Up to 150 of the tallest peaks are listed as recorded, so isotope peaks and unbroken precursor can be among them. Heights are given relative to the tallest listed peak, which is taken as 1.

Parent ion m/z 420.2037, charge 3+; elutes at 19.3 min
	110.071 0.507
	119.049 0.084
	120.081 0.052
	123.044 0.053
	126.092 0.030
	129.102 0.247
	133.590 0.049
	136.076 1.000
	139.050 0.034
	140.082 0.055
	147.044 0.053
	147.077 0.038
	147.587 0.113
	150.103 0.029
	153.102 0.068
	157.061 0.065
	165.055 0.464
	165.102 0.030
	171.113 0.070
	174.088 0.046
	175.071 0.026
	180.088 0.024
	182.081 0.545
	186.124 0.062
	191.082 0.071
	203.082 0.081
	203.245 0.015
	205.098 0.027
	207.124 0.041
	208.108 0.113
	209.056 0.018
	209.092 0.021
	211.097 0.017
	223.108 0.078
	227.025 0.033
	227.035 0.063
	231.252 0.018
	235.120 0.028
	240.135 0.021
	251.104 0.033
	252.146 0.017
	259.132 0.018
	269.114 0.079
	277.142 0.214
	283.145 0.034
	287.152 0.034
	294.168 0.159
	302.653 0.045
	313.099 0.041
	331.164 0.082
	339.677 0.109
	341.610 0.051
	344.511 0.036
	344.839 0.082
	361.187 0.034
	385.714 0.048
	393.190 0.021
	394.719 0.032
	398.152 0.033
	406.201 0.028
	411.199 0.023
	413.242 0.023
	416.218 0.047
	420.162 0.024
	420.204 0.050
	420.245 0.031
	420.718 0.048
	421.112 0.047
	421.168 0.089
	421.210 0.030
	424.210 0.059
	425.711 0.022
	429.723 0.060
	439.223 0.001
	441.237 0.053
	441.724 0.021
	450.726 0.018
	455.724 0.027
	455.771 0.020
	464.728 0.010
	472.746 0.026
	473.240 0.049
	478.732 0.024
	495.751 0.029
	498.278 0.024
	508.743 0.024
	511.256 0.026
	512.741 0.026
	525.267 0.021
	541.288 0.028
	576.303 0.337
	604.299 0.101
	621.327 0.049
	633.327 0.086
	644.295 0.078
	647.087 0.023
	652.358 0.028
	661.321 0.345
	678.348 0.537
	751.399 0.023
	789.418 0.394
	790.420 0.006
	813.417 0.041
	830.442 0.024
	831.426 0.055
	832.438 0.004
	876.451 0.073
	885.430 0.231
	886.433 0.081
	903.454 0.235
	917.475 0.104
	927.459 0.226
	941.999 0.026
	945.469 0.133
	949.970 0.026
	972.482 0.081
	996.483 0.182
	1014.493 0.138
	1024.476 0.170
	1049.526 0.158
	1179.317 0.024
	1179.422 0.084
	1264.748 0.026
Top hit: HRFYGKNSSY (0.99)
Elemental formula: C57H79N17O16; Precursor error: +0.2 ppm; Intensity explained: 46%; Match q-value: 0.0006; From protein: Ras GTPase-activating protein-binding protein 1 (G3BP1, Q13283); Protein positions: 31-40; Observed mass: 1257.589 Da; Order not fixed by the main ion series: H1-R2
Explained peaks: 182.081: y1, 269.114: y2, 294.168: b2, 147.587: b2²⁺, 441.237: b3, 604.299: b4, 302.653: b4²⁺, 661.321: b5, 331.164: b5²⁺, 789.418: b6, 903.454: b7, 495.751: b8²⁺, 251.104: y2-H2O, 277.142: b2-NH3, 424.210: b3-NH3, 644.295: b5-NH3, 972.482: b8-H2O, 413.242: a3, 576.303: a4, 633.327: a5, 420.204: prec³⁺, 147.077: internal SS-CO, 157.061: internal SS-H2O, 175.071: internal SS, 186.124: internal GK, 110.071: H immonium, 120.081: F immonium, 136.076: Y immonium, 790.420: b6+i

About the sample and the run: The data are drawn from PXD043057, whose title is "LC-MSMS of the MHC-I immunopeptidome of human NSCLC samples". The sample comes from Homo sapiens. Sample details: material: lung tumor tissue; clinical group: non-small cell lung carcinoma; extract: MHC class I immunoprecipitation (W6/32), eluted peptides. The peptides were analyzed without enzymatic digestion. Acquisition was done on orbitrap.